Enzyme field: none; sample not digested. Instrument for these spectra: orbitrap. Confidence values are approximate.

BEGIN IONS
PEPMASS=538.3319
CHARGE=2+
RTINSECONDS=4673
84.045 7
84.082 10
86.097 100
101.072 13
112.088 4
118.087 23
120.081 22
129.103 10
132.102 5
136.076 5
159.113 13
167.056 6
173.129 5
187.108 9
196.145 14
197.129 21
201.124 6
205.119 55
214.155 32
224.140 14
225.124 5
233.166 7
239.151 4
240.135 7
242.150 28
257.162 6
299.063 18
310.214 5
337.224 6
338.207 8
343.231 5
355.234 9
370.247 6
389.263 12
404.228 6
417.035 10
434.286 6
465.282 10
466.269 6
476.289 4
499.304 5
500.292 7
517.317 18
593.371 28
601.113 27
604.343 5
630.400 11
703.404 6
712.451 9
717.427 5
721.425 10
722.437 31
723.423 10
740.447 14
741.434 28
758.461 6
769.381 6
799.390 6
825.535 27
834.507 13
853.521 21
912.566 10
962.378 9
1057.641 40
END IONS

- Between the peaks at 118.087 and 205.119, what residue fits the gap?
  A residue mass of 87.032, that of serine (S), matches the observed gap of 87.032.

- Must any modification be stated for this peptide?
  Nope.

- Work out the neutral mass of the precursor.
  It is 1074.649 Da, since (m/z − 1.00728) × 2 gives that value.

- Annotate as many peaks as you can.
  84.045 imm Q-NH3 | 84.082 imm K-NH3 | 86.097 imm L/I | 101.072 a1 | 118.087 y1 | 120.081 imm F | 173.129 IS-CO internal | 187.108 y2-H2O | 201.124 IS internal | 205.119 y2 | 214.155 a2 | 224.140 b2-H2O | 225.124 b2-NH3 | 242.150 b2 | 257.162 QK internal | 337.224 b3-H2O | 338.207 b3-NH3 | 355.234 b3 | 370.247 IQK internal | 404.228 QKF internal | 465.282 b4-H2O | 466.269 b4-NH3 | 476.289 KFIS internal | 517.317 IQKF internal | 593.371 y5 | 721.425 y6 | 740.447 b6-H2O | 741.434 b6-NH3 | 758.461 b6 | 834.507 y7 | 853.521 b7-H2O

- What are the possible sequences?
  QLIQKFISV
Est. probability: 99%